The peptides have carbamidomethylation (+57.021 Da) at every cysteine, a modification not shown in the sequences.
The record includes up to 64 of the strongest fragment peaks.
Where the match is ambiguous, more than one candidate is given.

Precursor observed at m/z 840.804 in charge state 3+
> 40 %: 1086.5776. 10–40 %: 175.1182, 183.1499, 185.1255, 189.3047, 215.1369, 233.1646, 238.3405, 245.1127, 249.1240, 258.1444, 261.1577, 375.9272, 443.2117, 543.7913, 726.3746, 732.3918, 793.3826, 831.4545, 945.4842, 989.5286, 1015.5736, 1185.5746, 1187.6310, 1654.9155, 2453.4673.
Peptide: FITLLFTDLGVLTPSAVSDELIR - 0.90
Modified residues: none | Chemical formula: C117H190N26O35 | Theoretical neutral mass: 2519.3887 Da | Matched intensity: 60% | Bonds covered: 7 of 22 | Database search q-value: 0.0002 | Protein: Uncharacterized protein (PTTT1_LOCUS46246, A0A8J9TDZ5) | Protein positions: 22-44 | Residues whose order the peaks leave open: F1-I2, T3-L12, S15-A16, S18-I22
Assignments:
y10+: 1086.5776
y1+: 175.1182
a2+: 233.1646
b2+: 261.1577
y6+: 732.3918
y7+: 831.4545
y9+: 989.5286
int IT: 215.1369
y11+: 1187.6310
y10++: 543.7913
int FT: 249.1240
int SAV: 258.1444

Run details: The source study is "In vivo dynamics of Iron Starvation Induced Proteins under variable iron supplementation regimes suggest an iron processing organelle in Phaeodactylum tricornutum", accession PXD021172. The sample originates from Phaeodactylum tricornutum. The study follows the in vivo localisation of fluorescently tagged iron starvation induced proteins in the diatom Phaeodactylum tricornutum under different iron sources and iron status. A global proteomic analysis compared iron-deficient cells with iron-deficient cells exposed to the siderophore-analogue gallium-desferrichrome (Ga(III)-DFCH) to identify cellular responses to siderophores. The sample: material: cells. Protein digestion was performed with trypsin. Mass spectrometer used: Q Exactive Plus.